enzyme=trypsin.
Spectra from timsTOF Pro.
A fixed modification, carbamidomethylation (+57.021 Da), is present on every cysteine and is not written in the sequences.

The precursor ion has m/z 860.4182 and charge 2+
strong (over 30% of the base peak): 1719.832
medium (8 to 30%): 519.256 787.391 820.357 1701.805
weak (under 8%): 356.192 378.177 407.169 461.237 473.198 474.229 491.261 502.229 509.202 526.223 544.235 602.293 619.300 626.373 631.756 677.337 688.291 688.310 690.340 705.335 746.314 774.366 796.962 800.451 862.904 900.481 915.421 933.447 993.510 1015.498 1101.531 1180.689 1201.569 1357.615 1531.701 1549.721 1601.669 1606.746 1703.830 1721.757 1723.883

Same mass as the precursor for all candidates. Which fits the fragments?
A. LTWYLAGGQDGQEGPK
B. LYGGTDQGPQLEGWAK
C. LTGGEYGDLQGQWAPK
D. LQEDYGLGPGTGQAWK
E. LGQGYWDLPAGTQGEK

E; LGQGYWDLPAGTQGEK. Matched b and y ions stand at 2 for A, 1 for B, 1 for C, 1 for D and 15 for E.

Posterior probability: 0.99
Explained peaks: b(4) at 356.192; internal-GYW at 407.169; y(4) at 461.237; a(5) at 491.261; b(5)-NH3 at 502.229; b(5) at 519.256; y(6) at 619.300; a(6) at 677.337; b(6)-NH3 at 688.310; y(7) at 690.340; b(6) at 705.335; y(8) at 787.391; b(7) at 820.357; y(9) at 900.481; b(8)-H2O at 915.421; b(8) at 933.447; y(10) at 1015.498; b(10) at 1101.531; y(11) at 1201.569; y(14)-H2O at 1531.701; y(14) at 1549.721; y(15) at 1606.746; prec at 1719.832